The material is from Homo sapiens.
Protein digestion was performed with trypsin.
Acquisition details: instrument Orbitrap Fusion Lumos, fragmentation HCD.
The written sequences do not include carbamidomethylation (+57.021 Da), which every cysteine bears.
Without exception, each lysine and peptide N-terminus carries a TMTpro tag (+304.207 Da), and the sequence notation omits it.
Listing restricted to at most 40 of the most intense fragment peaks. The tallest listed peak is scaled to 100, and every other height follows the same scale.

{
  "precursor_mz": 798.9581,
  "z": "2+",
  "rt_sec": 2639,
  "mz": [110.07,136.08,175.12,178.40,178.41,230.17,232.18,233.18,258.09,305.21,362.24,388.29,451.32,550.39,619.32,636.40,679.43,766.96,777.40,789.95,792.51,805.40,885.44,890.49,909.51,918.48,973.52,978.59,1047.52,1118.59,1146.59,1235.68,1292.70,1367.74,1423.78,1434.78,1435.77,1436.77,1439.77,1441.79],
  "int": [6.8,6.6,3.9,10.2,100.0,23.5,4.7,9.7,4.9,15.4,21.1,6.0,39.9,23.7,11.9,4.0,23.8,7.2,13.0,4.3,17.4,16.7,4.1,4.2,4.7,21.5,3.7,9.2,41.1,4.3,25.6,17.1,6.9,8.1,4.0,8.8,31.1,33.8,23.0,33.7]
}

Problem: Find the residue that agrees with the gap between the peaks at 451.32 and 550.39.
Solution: Between the peaks lies a gap of 99.07, matching valine (V), for which the residue mass is 99.07.

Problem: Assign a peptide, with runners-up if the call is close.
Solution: GPCWLEVK
Conf.: secure
Other contenders: none close

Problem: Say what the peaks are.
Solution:
m/z 258.09: int. PC
m/z 305.21: tag ion
m/z 362.24: b1
m/z 451.32: y1
m/z 550.39: y2
m/z 619.32: b3
m/z 679.43: y3
m/z 777.40: a4
m/z 789.95: precursor-H2O++
m/z 792.51: y4
m/z 805.40: b4
m/z 890.49: a5
m/z 918.48: b5
m/z 978.59: y5
m/z 1047.52: b6
m/z 1118.59: a7
m/z 1146.59: b7
m/z 1235.68: y7

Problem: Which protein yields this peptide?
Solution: DNA polymerase alpha catalytic subunit (POLA1, P09884), residues 495 to 502.

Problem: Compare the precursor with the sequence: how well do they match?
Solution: Using the theoretical m/z of 798.9568, one obtains an error of +1.6 ppm.

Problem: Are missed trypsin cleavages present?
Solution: No site was missed.

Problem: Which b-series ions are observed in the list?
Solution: b1, b3, b4, b5, b6 and b7.